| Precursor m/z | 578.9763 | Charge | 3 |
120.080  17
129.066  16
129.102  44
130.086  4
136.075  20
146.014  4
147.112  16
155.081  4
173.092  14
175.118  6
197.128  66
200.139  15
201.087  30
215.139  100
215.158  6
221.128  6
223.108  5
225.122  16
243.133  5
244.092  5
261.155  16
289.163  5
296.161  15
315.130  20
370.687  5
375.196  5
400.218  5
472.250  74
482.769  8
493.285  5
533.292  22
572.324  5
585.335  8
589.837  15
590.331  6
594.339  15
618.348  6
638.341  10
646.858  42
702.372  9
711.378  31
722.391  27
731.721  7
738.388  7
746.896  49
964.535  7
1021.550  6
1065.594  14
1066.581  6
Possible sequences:
1. EIAENITK(gg)HLPNNK (99%)
Mods: a diglycine remnant of ubiquitin on K8; Elemental formula: C74H123N23O25; Calculated mass: 1733.9060 Da; Precursor error: +0.6 ppm; Bonds covered: 12 of 13; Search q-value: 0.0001; From protein: Arginine--tRNA ligase, cytoplasmic (Rars1, Q9D0I9); Protein positions: 136-149; Observed mass: 1733.907 Da
Assignments:
| m/z | ion |
|---|---|
| 215.139 | a2 |
| 472.250 | y4 |
| 746.896 | y12^2+ |
| 129.102 | y1-H2O |
| 646.858 | y10^2+ |
| 711.378 | y11^2+ |
| 201.087 | int. AE |
| 722.391 | y6 |
| 533.292 | y8^2+ |
| 315.130 | int. AEN |
| 225.122 | b2-H2O |
| 147.112 | y1 |
| 261.155 | y2 |
| 296.161 | b3-H2O |
| 589.837 | y9^2+ |
| 173.092 | int. AE-CO |
| 638.341 | y10-NH3^2+ |
| 702.372 | y11-H2O^2+ |
| 482.769 | y7^2+ |
| 585.335 | y5 |
| 964.535 | y7 |
| 738.388 | y12-NH3^2+ |
| 243.133 | b2 |
| 493.285 | int. K(gg)HL |
| 375.196 | y3 |
| 244.092 | int. EN |
| 130.086 | y1-NH3 |

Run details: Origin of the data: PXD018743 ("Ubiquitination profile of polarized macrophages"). Taxonomy: Mus musculus. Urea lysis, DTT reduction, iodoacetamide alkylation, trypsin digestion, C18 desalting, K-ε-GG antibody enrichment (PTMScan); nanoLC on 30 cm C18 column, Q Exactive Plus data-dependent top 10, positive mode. Sample conditions: material: macrophages; treatment: interleukin-4; extract: K-ε-GG ubiquitin remnant peptide enrichment. Digestion enzyme: trypsin. Dissociation method: HCD.